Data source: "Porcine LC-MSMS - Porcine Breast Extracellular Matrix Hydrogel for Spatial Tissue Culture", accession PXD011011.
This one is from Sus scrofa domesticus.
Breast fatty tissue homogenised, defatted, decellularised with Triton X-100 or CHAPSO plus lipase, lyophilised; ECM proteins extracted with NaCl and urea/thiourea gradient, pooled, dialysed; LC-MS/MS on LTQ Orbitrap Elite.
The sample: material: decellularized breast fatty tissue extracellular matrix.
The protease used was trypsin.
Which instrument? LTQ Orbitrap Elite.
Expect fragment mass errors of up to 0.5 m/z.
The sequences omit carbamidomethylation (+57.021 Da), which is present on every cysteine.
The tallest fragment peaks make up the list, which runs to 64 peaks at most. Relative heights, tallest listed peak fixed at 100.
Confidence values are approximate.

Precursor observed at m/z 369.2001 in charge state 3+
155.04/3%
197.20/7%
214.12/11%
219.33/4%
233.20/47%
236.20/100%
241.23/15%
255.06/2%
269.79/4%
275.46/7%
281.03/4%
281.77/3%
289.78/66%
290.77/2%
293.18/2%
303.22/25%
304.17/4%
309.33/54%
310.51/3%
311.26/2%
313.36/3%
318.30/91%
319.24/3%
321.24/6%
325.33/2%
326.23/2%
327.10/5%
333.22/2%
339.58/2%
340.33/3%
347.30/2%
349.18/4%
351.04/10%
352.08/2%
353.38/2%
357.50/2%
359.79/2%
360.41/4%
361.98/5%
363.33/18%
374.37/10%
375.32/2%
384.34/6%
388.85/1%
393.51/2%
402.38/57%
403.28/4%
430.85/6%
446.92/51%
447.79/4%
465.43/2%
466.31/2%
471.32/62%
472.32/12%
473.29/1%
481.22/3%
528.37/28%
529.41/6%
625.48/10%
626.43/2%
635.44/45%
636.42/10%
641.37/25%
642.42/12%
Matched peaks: {"236.20": "y5²⁺", "318.30": "b7²⁺", "289.78": "b6²⁺", "471.32": "y5", "402.38": "b9²⁺", "309.33": "b7-H2O²⁺ or b3-H2O", "446.92": "y10²⁺", "635.44": "b7", "528.37": "y6", "303.22": "y3", "363.33": "parent-H2O³⁺", "241.23": "b5²⁺", "472.32": "y5+i", "214.12": "b2", "374.37": "y4", "636.42": "b7+i", "625.48": "y7", "197.20": "b2-NH3", "529.41": "y6+i", "384.34": "b4", "430.85": "b10²⁺", "313.36": "y7²⁺", "626.43": "y7+i", "375.32": "y4+i"}
Sequences that fit: {"GRP(+15.99)GPPGPAGAR": "about even, 50%", "GRPGPP(+15.99)GPAGAR": "less likely, 25%"}
Same sequence; the site is what is uncertain.